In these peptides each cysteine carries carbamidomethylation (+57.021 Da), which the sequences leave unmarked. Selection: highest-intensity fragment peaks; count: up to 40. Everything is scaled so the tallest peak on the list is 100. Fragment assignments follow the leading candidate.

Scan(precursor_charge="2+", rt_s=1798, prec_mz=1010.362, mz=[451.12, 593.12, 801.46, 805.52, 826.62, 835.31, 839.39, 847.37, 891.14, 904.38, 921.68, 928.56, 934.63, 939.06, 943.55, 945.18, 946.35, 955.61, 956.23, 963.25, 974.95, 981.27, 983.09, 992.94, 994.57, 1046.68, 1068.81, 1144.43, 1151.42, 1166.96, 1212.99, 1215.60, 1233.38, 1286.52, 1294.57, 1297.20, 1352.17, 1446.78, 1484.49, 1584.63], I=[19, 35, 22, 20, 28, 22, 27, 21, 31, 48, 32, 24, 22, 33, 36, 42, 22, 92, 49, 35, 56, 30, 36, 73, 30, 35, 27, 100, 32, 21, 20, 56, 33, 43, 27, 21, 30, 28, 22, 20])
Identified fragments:
451.12: y4
943.55: y8
1144.43: y11
1215.60: y12
1286.52: y13
1446.78: y14
847.37: y16(2+)
904.38: y17(2+)
805.52: b7
Match: DPNCSCAAGGSCTCAGSCK
Assignment confidence: high
Formula: C72H118N26O32S5 | Monoisotopic mass: 2018.7009 Da | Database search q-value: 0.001 | Source protein: Metallothionein-2 (MT2A, Q9XST5) | Protein's organism: Canis lupus | Order not shown by the fragments: D1-P2, C4-S5, G9-S11, C12-A15, G16-K19

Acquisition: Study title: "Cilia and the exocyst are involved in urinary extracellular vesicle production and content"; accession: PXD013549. This sample is of Canis lupus familiaris origin. Conditions of this sample: strain: MDCK; material: extracellular vesicles from conditioned medium; medium: MEM with 5% exosome-depleted FBS; extract: ultracentrifugation pellet, tryptic digest. Proteolysis was carried out with trypsin. The experiment used LTQ Orbitrap Elite as its mass spectrometer. Fragment m/z values are accurate only to about 0.5.